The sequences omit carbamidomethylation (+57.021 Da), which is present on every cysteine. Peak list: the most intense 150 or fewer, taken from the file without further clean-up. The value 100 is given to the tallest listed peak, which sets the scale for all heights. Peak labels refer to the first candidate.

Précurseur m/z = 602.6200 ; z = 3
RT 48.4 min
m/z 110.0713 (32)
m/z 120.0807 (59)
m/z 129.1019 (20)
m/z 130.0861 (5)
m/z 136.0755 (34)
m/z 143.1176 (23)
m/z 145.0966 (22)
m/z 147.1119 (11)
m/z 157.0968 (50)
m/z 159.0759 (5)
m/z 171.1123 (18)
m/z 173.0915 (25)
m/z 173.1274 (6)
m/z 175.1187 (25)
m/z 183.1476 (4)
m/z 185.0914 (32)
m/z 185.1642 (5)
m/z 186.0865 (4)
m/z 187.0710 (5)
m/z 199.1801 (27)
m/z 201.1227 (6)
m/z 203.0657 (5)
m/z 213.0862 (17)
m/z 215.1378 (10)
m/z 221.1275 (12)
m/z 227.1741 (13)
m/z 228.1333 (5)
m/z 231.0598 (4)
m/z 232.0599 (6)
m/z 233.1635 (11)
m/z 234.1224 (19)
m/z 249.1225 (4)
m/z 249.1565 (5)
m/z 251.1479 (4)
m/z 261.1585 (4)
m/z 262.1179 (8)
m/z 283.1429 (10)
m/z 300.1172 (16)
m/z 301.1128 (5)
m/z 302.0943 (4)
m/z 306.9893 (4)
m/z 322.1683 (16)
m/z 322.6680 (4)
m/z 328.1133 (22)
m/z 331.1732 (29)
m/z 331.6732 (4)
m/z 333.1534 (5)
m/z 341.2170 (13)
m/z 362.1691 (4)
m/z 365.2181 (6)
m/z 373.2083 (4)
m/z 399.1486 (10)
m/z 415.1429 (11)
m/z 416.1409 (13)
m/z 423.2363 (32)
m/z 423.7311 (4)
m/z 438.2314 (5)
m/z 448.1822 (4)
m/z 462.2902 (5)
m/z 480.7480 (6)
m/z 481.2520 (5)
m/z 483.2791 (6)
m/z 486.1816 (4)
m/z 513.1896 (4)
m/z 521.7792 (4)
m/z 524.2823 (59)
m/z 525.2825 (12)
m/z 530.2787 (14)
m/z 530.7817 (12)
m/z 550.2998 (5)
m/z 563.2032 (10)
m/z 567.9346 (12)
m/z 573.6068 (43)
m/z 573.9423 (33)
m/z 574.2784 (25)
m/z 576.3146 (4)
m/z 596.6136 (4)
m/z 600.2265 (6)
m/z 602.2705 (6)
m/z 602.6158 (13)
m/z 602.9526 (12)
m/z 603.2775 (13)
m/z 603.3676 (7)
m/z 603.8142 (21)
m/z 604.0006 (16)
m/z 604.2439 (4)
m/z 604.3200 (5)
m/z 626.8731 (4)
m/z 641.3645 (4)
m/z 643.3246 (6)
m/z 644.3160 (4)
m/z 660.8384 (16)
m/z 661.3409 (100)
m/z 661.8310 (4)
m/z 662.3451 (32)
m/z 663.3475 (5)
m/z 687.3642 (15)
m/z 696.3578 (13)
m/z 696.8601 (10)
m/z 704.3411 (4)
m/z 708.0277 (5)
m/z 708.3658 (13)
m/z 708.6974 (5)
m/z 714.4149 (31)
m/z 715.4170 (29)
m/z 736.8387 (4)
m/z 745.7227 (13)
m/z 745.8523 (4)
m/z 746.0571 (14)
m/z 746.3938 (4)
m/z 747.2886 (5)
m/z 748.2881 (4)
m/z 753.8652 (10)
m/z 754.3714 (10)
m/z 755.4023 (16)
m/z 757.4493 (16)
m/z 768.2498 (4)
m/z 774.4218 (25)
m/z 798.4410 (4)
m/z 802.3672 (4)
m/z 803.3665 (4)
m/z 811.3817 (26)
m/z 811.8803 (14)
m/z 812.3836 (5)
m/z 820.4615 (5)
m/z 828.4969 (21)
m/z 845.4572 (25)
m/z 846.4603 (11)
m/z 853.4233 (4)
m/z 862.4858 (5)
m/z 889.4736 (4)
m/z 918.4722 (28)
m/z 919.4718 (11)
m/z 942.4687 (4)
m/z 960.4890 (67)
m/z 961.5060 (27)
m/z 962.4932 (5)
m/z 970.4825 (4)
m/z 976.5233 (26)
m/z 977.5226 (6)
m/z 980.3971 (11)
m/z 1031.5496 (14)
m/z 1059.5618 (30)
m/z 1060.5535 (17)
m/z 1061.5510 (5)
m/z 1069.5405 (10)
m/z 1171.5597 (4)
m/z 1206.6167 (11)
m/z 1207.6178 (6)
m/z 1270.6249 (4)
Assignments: y(1) (175.12), y(3) (423.24), y(4) (524.28), y(5) (661.34), y(5) 2+ (331.17), y(6) (774.42), y(7) (845.46), y(8) (960.49), y(8) 2+ (480.75), y(9) (1059.56), y(9) 2+ (530.28), y(10) (1206.62), y(11) 2+ (660.84), y(12) 2+ (696.36), y(13) 2+ (753.87), y(14) 2+ (811.38), y(15) 3+ (573.61), b(2) (185.09), b(3) (300.12), b(4) (415.14), b(5) (486.18), b(6) (600.23), b(7) (747.29), y(5)-H2O (643.32), y(5)-NH3 (644.32), y(5)-H2O 2+ (322.17), y(8)-H2O (942.47), y(9)-NH3 2+ (521.78), y(12)-H2O 2+ (687.36), y(14)-H2O 2+ (802.37), a(2) (157.10), p-H2O 3+ (596.61), p 3+ (602.62), DA-CO internal (159.08), AN internal (186.09), DA internal (187.07), DD-CO internal (203.07), PD internal (213.09), TF-CO internal (221.13), DD internal (231.06), NF-CO internal (234.12), TF internal (249.12), IH internal (251.15), NF internal (262.12), DAN internal (301.11), PDD internal (328.11), ANF internal (333.15), FVD internal (362.17), PDDA internal (399.15), DDAN internal (416.14), DANF internal (448.18), PDDAN internal (513.19), immonium H (110.07), immonium F (120.08), y(5)-H2O 2+ 13C (322.67), y(5) 2+ 13C (331.67), y(8) 2+ 13C (481.25), y(4) 13C (525.28), y(9) 2+ 13C (530.78), y(15) 3+ 13C (573.94), y(15) 3+ 13C2 (574.28), p 3+ 13C (602.95), y(5) 13C (662.35), y(5) 13C2 (663.35), y(12) 2+ 13C (696.86), b(7) 13C (748.29), y(13) 2+ 13C (754.37), y(14) 2+ 13C (811.88), y(14) 2+ 13C2 (812.38), y(7) 13C (846.46), y(10) 13C (1207.62)
Match: SPDDANFVDAIHTFTR (0.99)
Elemental formula: C79H116N22O27 | Calculated monoisotopic mass: 1804.8380 Da | Protein: Hepatic triacylglycerol lipase (LIPC, P11150) | Protein's organism: Homo sapiens | Order not fixed by the main ion series: F14-T15

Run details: The biological material was derived from Homo sapiens. Which fragmentation method? HCD.